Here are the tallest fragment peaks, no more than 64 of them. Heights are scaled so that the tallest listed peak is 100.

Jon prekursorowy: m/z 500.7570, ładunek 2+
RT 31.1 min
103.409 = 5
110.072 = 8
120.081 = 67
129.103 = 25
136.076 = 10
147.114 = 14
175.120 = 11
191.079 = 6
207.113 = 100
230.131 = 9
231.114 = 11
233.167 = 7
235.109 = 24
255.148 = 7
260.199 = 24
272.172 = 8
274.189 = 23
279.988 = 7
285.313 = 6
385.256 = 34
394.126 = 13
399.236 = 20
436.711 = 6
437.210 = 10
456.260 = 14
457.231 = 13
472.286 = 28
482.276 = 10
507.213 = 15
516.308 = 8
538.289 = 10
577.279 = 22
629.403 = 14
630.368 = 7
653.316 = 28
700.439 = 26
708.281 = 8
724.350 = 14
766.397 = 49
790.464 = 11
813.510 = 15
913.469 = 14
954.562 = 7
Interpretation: SFLDYDIK 99%
Formula: C47H69N9O15; Monoisotopic mass: 999.4913 Da; Cleavages seen: 6 of 7; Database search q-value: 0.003; Observed mass: 999.499 Da
Explained peaks: y1 at 147.114, y2 at 260.199, y4 at 538.289, y5 at 653.316, y6 at 766.397, y7 at 913.469, y7²⁺ at 457.231, b2 at 235.109, y1-H2O at 129.103, a2 at 207.113, int(DYD) at 394.126, int(LDYD) at 507.213, immonium F at 120.081, immonium Y at 136.076

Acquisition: Organism(s): Desulfofundulus sp. TPOSR. Recorded for this sample: strain: TPOSR (DSM 110707); genome: GCF_011393055.1; material: cells; treatment: lactate (20 mM) as electron donor; time: mid-exponential phase. Peptides were produced with trypsin as the protease. Run on Orbitrap Exploris 480, fragmented with HCD.